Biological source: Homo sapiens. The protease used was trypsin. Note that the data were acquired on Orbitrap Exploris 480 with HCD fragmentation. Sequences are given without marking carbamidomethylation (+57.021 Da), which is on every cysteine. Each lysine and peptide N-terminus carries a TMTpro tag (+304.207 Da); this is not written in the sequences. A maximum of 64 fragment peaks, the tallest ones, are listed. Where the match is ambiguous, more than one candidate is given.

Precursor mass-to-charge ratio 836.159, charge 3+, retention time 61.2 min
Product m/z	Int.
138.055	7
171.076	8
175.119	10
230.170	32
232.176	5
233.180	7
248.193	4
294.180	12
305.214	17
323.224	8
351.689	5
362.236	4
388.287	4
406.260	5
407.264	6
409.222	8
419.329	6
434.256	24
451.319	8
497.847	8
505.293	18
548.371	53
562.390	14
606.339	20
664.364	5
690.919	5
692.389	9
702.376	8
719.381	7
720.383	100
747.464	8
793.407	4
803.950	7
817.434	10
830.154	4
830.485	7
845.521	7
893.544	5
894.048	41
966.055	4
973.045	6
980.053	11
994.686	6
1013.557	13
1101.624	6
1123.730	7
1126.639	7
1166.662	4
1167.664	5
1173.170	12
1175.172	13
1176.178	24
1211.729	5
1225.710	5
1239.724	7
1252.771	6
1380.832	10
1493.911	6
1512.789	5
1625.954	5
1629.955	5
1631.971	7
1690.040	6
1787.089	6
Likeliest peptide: unknown